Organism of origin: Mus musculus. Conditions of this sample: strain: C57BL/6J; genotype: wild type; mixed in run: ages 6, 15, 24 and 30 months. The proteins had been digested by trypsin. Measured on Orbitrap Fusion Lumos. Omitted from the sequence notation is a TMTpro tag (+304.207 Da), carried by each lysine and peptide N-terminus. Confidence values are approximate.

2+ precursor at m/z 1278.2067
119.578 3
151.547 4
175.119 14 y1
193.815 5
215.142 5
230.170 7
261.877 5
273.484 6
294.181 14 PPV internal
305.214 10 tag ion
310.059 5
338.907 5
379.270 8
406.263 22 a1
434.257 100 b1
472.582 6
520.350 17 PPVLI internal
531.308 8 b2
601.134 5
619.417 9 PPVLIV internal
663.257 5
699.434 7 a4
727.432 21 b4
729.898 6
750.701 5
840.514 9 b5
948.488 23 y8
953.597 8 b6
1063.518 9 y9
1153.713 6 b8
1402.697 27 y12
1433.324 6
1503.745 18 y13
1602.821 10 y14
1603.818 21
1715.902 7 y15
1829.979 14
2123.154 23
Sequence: EPPVLIVTPLEDQQVFVGDR (prob. 99%)
Molecular formula: C110[13C]7H188N26[15N]2O35 | Theoretical neutral mass: 2554.3967 Da | Precursor error: +0.8 ppm | Explained intensity: 70% | Bond coverage: 10 of 19 | Precursor neutral mass: 2554.399 Da